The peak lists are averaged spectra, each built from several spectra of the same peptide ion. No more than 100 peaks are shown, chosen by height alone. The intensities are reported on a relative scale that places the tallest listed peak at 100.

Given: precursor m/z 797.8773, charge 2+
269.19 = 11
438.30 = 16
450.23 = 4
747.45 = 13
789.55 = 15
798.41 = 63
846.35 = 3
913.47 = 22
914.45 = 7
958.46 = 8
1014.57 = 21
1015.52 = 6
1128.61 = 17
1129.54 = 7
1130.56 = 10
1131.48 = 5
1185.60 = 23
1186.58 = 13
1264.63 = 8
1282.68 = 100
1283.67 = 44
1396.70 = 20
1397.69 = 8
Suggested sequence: TPNPGNTMSEQL[Label:13C(6)]GDK, 99%
Matched intensity: 73%
Bond coverage: 8 of 14
From protein: ATP-dependent zinc metalloprotease FtsH (ftsH, P0AAI3)
Residues: 630-644
Species: Escherichia coli
Stretches of unproven order: M8-Q11, L12-K15
Assigned peaks:
  438.30 y4+
  450.23 b5-NH3+
  747.45 y14++
  913.47 y8+
  914.45 y8+ M+1
  1014.57 y9+
  1015.52 y9+ M+1
  1128.61 y10+
  1185.60 y11+
  1186.58 y11+ M+1
  1264.63 y12-H2O+
  1282.68 y12+
  1283.67 y12+ M+1
  1396.70 y13+
  1397.69 y13+ M+1

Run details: Organism: Escherichia coli. For these spectra the fragmentation method was HCD. Expect fragment mass errors of up to 0.5 m/z.